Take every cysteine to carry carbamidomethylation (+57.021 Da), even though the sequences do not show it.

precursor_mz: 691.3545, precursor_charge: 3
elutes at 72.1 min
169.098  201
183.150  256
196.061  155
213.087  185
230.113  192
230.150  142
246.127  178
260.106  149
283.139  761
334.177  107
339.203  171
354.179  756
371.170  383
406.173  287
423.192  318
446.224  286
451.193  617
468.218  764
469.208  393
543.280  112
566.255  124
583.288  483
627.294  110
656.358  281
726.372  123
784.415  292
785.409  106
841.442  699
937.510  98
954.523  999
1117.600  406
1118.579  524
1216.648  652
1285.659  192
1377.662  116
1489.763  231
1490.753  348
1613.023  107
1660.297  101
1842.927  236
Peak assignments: 230.11 (y2 +NP), 583.29 (y6), 230.15 (b2 +TK), 446.22 (b4 +TD), 543.28 (b5 +P), 656.36 (b6 +I), 784.42 (b7 +Q), 841.44 (b8 +G), 954.52 (b9 +L), 1117.60 (b10 +Y), 1216.65 (b11 +V), 1489.76 (b13 +CL), 1842.93 (b17), 213.09 (y2-17), 283.14 (y3-18), 469.21 (y5-17), 566.26 (y6-17), 937.51 (b9-17), 785.41 (b14-17(2+)), 169.10 (int(PA)), 260.11 (int(VC)), 334.18 (int(GLY)), 339.20 (int(PIQ)), 354.18 (int(PANA)), 371.17 (int(ANAN)), 468.22 (int(PANAN))
Peptide matches:
#1 TKTDPIQGLYVCLPANANP (confidence 0.99)
PTMs: only the fixed ones
Explained intensity: 73%
Backbone bonds with an ion: 11 of 18
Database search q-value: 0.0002
Source protein: Uncharacterized protein (SMACR_07978, A0A8S8ZTL5)
Protein positions: 95-113
Organism: Sordaria macrospora
Precursor neutral mass: 2071.042 Da
Residues whose order the peaks leave open: T1-K2, T3-D4, C12-L13, P14-A17, N18-P19

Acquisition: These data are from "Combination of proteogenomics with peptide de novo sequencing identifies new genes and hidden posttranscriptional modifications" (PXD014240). Species of origin: Sordaria macrospora. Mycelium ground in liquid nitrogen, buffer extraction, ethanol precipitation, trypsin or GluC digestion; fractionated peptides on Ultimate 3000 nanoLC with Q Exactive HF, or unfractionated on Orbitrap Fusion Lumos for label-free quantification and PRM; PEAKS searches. Experimental condition: strain: R19027 (wild type); genotype: wild type; genome: PRJNA391581; material: mycelium; time: 7 days; medium: BMM liquid medium; method: trypsin digestion, pH 8. Digestion: trypsin.